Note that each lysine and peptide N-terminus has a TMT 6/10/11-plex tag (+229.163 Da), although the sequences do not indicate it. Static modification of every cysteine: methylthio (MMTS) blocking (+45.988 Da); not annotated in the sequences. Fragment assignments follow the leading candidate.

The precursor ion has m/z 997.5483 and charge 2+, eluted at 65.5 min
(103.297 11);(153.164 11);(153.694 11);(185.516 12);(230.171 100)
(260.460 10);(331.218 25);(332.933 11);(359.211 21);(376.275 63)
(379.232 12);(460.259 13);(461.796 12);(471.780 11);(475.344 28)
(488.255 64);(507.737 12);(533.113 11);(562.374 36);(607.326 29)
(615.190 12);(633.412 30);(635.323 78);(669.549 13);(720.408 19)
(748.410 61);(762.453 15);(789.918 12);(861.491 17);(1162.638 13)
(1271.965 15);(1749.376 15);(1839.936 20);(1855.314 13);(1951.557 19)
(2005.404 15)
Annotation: {"intact tag": 230.17, "a1": 331.22, "b1": 359.21, "y1": 376.28, "a2": 460.26, "y2": 475.34, "b2": 488.26, "y3": 562.37, "a3": 607.33, "y4": 633.41, "b3": 635.32, "a4": 720.41, "b4": 748.41, "y5": 762.45, "b5": 861.49}
Peptide call: EEFLLQNEEASVK, probability 99%
Mods: only the fixed ones
Chemical formula: C83[13C]8H146N18[15N]2O29
Share of listed intensity explained: 69%
Observed mass: 1993.082 Da

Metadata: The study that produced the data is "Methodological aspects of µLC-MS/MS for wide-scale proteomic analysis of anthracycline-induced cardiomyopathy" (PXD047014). The sample originates from Oryctolagus cuniculus. The sample: strain: New Zealand White; material: left ventricular myocardium; tmt channels: daunorubicin-treated and saline control, 3 animals each. Enzymatic digestion was performed using trypsin. Instrument: Q Exactive; fragmentation: HCD.